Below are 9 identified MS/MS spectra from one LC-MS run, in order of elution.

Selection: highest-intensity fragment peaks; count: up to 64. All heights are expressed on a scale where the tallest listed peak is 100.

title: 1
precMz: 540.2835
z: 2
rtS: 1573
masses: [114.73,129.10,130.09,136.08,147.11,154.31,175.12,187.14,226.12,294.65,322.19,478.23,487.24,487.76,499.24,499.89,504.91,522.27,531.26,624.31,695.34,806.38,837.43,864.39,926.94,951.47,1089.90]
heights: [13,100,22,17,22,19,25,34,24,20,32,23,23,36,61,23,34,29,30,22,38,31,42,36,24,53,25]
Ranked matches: {"KNAAATGGSFR": "99%"}
Peak identities:
| m/z | ion |
|---|---|
| 175.12 | y1 +R |
| 322.19 | y2 +F |
| 624.31 | y6 |
| 695.34 | y7 +A |
| 837.43 | y9 +AA |
| 951.47 | y10 +N |
| 226.12 | b2-17 |

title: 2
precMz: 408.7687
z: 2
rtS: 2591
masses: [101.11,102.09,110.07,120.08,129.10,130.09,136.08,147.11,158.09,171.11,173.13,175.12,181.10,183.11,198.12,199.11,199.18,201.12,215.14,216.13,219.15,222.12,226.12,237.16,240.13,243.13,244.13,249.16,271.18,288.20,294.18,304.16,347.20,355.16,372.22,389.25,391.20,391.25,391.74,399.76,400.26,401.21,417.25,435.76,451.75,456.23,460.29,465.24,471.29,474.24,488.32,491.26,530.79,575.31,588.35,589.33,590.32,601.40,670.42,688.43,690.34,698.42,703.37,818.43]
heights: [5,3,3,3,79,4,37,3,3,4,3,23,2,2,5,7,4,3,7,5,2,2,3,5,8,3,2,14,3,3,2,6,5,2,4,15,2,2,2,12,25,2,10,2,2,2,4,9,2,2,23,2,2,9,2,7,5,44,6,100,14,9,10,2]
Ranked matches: {"KSLVTIR": "99%"}
Peak identities:
| m/z | ion |
|---|---|
| 175.12 | y1 +R |
| 288.20 | y2 +I |
| 389.25 | y3 +T |
| 488.32 | y4 +V |
| 601.40 | y5 +L |
| 688.43 | y6 +S |
| 216.13 | b2 +KS |
| 158.09 | y1-17 |
| 271.18 | y2-17 |
| 372.22 | y3-17 |
| 471.29 | y4-17 |
| 670.42 | y6-18 |
| 198.12 | b2-18 |
| 199.11 | b2-17 |
| 101.11 | a1 |
| 399.76 | p-18^2 |
| 400.26 | p-17^2 |
| 173.13 | int(SL-28) |
| 183.11 | int(SL-18) |
| 201.12 | int(SL) |
| 215.14 | int(TI) |

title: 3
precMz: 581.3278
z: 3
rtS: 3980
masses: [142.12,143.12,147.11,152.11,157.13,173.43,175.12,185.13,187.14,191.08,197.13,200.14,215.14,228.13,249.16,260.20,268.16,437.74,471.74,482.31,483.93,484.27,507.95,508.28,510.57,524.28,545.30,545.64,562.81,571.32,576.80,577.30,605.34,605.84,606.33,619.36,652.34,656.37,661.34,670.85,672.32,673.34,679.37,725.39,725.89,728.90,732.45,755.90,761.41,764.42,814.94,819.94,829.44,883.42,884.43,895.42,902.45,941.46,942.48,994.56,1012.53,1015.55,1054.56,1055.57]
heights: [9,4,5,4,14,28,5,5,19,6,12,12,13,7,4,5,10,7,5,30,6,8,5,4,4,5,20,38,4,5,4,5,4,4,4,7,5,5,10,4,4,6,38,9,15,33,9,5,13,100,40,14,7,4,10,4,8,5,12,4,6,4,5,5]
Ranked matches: {"LTAVFRPQNAQQQIK": "99%"}
Peak identities:
| m/z | ion |
|---|---|
| 147.11 | y1 +K |
| 260.20 | y2 +I |
| 1054.56 | y9 |
| 605.84 | y10^2 +R |
| 679.37 | y11^2 +F |
| 728.90 | y12^2 +V |
| 764.42 | y13^2 +A |
| 814.94 | y14^2 +T |
| 215.14 | b2 +LT |
| 670.85 | y11-17^2 |
| 755.90 | y13-17^2 |
| 197.13 | b2-18 |
| 268.16 | b3-18 |
| 187.14 | a2 |
| 1055.57 | y9 M+1 |

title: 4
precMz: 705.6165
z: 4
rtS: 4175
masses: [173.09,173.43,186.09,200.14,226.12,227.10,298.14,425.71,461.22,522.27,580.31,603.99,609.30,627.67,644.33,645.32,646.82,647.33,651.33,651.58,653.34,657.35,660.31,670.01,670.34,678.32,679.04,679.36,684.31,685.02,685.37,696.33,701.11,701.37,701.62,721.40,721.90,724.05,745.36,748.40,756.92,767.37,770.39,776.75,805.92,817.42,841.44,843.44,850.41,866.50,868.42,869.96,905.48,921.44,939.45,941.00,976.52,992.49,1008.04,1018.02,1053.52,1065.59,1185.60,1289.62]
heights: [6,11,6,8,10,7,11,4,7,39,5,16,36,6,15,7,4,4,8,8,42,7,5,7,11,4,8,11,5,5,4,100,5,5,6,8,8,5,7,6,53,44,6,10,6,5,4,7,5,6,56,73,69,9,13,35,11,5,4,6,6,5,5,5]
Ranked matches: {"AKPSVAAAAVQAPHAAAPEAAATASSPYSR": "90%"}
Peak identities:
| m/z | ion |
|---|---|
| 522.27 | y4 |
| 609.30 | y5 +S |
| 696.33 | y6 +S |
| 767.37 | y7 +A |
| 868.42 | y8 +T |
| 939.45 | y9 +A |
| 200.14 | b2 +AK |
| 721.40 | b16^2 |
| 756.92 | b17^2 +A |
| 869.96 | b19^2 +PE |
| 580.31 | b19^3 |
| 905.48 | b20^2 +A |
| 603.99 | b20^3 |
| 941.00 | b21^2 +A |
| 627.67 | b21^3 |
| 976.52 | b22^2 +A |
| 678.32 | y6-18 |
| 850.41 | y8-18 |
| 425.71 | y8-18^2 |
| 921.44 | y9-18 |
| 461.22 | y9-18^2 |
| 992.49 | y10-18 |
| 1289.62 | y13-18 |
| 1053.52 | y22-18^2 |
| 748.40 | b17-17^2 |
| 701.11 | p-18^4 |
| 173.09 | int(AT) |
| 227.10 | int(PE) |
| 298.14 | int(APE) |
| 701.37 | p-18^4 M+1 |
| 701.62 | p-18^4 M+2 |
| 721.90 | b16^2 M+1 |

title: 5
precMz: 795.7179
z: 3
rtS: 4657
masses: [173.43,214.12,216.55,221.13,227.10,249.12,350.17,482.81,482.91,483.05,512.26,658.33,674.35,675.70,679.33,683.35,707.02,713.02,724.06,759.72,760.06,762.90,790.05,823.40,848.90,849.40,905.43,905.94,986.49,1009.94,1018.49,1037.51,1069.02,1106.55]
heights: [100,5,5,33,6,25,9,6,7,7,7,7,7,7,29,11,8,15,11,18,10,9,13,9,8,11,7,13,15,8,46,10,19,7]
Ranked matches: {"TFTPEISEDKRTEM(+15.99)VTGWNK": "90%"}
Peak identities:
| m/z | ion |
|---|---|
| 683.35 | y11^2 |
| 848.90 | y14^2 +SED |
| 1018.49 | y17^2 +PEI |
| 679.33 | y17^3 |
| 1069.02 | y18^2 +T |
| 713.02 | y18^3 |
| 249.12 | b2 +TF |
| 350.17 | b3 +T |
| 905.43 | b8 |
| 674.35 | y11-18^2 |
| 986.49 | y17-64^2 |
| 221.13 | a2 |
| 790.05 | p-17^3 |
| 849.40 | y14^2 M+1 |

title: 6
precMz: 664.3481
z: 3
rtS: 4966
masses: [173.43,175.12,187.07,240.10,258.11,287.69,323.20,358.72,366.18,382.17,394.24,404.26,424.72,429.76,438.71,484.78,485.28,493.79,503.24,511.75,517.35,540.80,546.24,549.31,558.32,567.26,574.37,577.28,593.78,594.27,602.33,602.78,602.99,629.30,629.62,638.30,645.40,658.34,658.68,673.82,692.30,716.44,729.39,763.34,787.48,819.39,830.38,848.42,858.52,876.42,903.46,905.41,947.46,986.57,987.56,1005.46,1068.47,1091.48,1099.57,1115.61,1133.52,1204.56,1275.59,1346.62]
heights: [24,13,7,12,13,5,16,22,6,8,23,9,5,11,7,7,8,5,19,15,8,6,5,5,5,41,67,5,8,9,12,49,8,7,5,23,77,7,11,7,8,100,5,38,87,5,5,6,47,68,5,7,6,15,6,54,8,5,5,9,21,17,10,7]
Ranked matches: {"ADADRYAIEQAAAAGLTKR": "99%"}
Peak identities:
| m/z | ion |
|---|---|
| 175.12 | y1 +R |
| 404.26 | y3 +TK |
| 517.35 | y4 +L |
| 574.37 | y5 +G |
| 287.69 | y5^2 |
| 645.40 | y6 +A |
| 323.20 | y6^2 |
| 716.44 | y7 +A |
| 358.72 | y7^2 |
| 787.48 | y8 +A |
| 394.24 | y8^2 |
| 858.52 | y9 +A |
| 429.76 | y9^2 |
| 986.57 | y10 +Q |
| 493.79 | y10^2 |
| 1115.61 | y11 +E |
| 602.33 | y17^3 |
| 187.07 | b2 +AD |
| 258.11 | b3 +A |
| 692.30 | b6 +DRY |
| 763.34 | b7 +A |
| 382.17 | b7^2 |
| 876.42 | b8 +I |
| 438.71 | b8^2 |
| 1005.46 | b9 +E |
| 503.24 | b9^2 |
| 1133.52 | b10 +Q |
| 567.26 | b10^2 |
| 1204.56 | b11 +A |
| 602.78 | b11^2 |
| 1275.59 | b12 +A |
| 638.30 | b12^2 |
| 673.82 | b13^2 +A |
| 484.78 | y10-18^2 |
| 485.28 | y10-17^2 |
| 549.31 | y11-18^2 |
| 240.10 | b3-18 |
| 593.78 | b11-18^2 |
| 594.27 | b11-17^2 |
| 629.30 | b12-18^2 |
| 848.42 | a8 |
| 658.34 | p-18^3 |
| 658.68 | p-17^3 |

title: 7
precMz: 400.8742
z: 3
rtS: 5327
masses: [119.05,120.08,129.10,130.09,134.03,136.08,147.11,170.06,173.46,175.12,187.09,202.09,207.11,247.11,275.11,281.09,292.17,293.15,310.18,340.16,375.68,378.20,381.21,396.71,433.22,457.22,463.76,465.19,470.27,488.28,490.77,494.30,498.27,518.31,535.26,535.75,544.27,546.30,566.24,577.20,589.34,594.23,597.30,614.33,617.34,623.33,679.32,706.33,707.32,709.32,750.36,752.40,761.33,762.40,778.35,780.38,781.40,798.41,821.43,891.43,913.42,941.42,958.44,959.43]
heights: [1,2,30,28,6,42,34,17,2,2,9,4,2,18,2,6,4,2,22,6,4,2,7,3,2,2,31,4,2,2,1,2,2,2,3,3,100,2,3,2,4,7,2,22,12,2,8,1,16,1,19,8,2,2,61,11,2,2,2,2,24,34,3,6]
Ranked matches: {"IC[+58.0055]FRELAYK": "90%"}
Peak identities:
| m/z | ion |
|---|---|
| 147.11 | y1 +K |
| 310.18 | y2 +Y |
| 381.21 | y3 +A |
| 494.30 | y4 +L |
| 623.33 | y5 +E |
| 463.76 | y7^2 +FR |
| 544.27 | y8^2 +C[+58.0055] |
| 275.11 | b2 +IC[+58.0055] |
| 707.32 | b5 +FRE |
| 891.43 | b7 +LA |
| 129.10 | y1-18 |
| 130.09 | y1-17 |
| 292.17 | y2-18 |
| 293.15 | y2-17 |
| 535.26 | y8-18^2 |
| 535.75 | y8-17^2 |
| 247.11 | a2 |
| 679.32 | a5 |
| 433.22 | int(FRE) |
| 465.19 | int(C[+58.0055]FR) |
| 470.27 | int(RELA) |
| 546.30 | int(FREL) |
| 594.23 | int(C[+58.0055]FRE) |
| 120.08 | immonium F |
| 136.08 | immonium Y |

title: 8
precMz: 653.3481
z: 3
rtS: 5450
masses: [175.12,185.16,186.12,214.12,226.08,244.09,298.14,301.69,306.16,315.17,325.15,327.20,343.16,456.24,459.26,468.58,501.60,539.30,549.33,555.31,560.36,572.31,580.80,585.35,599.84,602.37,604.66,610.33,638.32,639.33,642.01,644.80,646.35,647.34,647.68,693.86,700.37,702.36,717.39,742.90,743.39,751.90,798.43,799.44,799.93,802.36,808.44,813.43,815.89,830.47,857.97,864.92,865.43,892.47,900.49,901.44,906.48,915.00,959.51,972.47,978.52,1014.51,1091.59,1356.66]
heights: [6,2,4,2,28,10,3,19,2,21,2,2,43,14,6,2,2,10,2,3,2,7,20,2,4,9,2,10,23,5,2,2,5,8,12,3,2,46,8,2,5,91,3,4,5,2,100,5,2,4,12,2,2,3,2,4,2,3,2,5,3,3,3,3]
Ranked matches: {"(+42.01)-SNVIVKDNESLDSALRR": "99%"}
Peak identities:
| m/z | ion |
|---|---|
| 175.12 | y1 +R |
| 602.37 | y5 |
| 301.69 | y5^2 |
| 459.26 | y8^2 +SLD |
| 580.80 | y10^2 +NE |
| 638.32 | y11^2 +D |
| 702.36 | y12^2 +K |
| 751.90 | y13^2 +V |
| 808.44 | y14^2 +I |
| 539.30 | y14^3 |
| 857.97 | y15^2 +V |
| 915.00 | y16^2 +N |
| 610.33 | y16^3 |
| 244.09 | b2 +(+42.01)-SN |
| 343.16 | b3 +V |
| 456.24 | b4 +I |
| 555.31 | b5 +V |
| 798.43 | b7 +KD |
| 1356.66 | b12 |
| 892.47 | b16^2 |
| 585.35 | y5-17 |
| 700.37 | y6-17 |
| 900.49 | y8-17 |
| 693.86 | y12-17^2 |
| 742.90 | y13-18^2 |
| 743.39 | y13-17^2 |
| 799.44 | y14-18^2 |
| 799.93 | y14-17^2 |
| 906.48 | y16-17^2 |
| 226.08 | b2-18 |
| 325.15 | b3-18 |
| 315.17 | a3 |
| 647.34 | p-18^3 |
| 647.68 | p-17^3 |
| 186.12 | int(NV-28) |
| 214.12 | int(NV) |
| 327.20 | int(NVI) |

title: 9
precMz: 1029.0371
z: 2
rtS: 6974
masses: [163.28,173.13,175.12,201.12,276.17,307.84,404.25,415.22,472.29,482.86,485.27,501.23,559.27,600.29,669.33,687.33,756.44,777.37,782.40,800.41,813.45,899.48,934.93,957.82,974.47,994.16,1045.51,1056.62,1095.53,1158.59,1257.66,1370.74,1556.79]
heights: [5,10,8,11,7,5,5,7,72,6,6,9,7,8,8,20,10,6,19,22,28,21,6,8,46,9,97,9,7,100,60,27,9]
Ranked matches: {"SLVDSGQLVIAC[+58.0055]GGGGIPVTR": "90%"}
Peak identities:
| m/z | ion |
|---|---|
| 175.12 | y1 +R |
| 276.17 | y2 +T |
| 472.29 | y4 +PV |
| 756.44 | y8 |
| 813.45 | y9 +G |
| 974.47 | y10 +C[+58.0055] |
| 1045.51 | y11 +A |
| 1158.59 | y12 +I |
| 1257.66 | y13 +V |
| 1370.74 | y14 +L |
| 201.12 | b2 +SL |
| 415.22 | b4 +VD |
| 559.27 | b6 +SG |
| 687.33 | b7 +Q |
| 800.41 | b8 +L |
| 899.48 | b9 +V |
| 782.40 | b8-18 |
| 173.13 | a2 |

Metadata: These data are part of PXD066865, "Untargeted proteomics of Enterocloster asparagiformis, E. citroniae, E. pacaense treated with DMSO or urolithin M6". Experimental condition: material: cell lysate; treatment: vehicle (DMSO); time: 4 h. Protease for the digest: trypsin. What were the spectra measured on? Orbitrap Fusion.